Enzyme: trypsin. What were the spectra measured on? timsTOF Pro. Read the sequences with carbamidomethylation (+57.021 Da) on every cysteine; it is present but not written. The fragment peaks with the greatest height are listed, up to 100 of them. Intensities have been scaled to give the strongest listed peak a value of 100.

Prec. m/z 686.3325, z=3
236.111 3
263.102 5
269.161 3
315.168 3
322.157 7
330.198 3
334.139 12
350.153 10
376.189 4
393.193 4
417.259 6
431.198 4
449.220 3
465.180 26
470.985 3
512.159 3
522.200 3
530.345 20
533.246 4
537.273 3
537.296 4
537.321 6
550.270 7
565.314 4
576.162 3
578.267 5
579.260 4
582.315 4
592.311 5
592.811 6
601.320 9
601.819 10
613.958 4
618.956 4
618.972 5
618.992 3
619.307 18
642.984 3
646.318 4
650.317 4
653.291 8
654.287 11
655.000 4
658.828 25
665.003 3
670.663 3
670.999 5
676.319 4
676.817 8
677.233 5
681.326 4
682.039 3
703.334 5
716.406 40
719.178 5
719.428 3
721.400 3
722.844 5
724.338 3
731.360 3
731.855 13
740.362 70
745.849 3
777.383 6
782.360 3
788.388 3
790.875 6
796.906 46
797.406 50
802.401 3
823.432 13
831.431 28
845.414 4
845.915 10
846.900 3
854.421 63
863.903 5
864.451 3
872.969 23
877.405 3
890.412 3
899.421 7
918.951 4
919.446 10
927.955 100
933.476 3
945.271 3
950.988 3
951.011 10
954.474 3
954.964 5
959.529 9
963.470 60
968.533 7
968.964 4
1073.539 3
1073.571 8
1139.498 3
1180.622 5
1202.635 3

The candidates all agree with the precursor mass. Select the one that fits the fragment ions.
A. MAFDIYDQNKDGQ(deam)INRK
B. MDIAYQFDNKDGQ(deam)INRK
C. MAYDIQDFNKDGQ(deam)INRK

A = MAFDIYDQNKDGQ(deam)INRK. Matched fragment ions of the b and y series: 18 for A, 10 for B and 10 for C.

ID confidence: almost certain, 98%
Interpreted peaks:
* 417.259 = y3
* 530.345 = y4
* 330.198 = y5 2+
* 716.406 = y6
* 831.431 = y7
* 959.529 = y8
* 1073.571 = y9
* 537.296 = y9 2+
* 601.320 = y10 2+
* 658.828 = y11 2+
* 740.362 = y12 2+
* 796.906 = y13 2+
* 854.421 = y14 2+
* 927.955 = y15 2+
* 618.972 = y15 3+
* 963.470 = y16 2+
* 350.153 = b3
* 465.180 = b4
* 578.267 = b5
* 592.311 = y10-H2O 2+
* 592.811 = y10-NH3 2+
* 650.317 = y11-NH3 2+
* 731.360 = y12-H2O 2+
* 731.855 = y12-NH3 2+
* 788.388 = y13-NH3 2+
* 845.414 = y14-H2O 2+
* 845.915 = y14-NH3 2+
* 918.951 = y15-H2O 2+
* 919.446 = y15-NH3 2+
* 954.474 = y16-H2O 2+
* 954.964 = y16-NH3 2+
* 322.157 = a3
* 550.270 = a5
* 263.102 = FD internal
* 334.139 = AFD internal
* 376.189 = FDI internal
* 601.819 = y10 2+ isotope
* 797.406 = y13 2+ isotope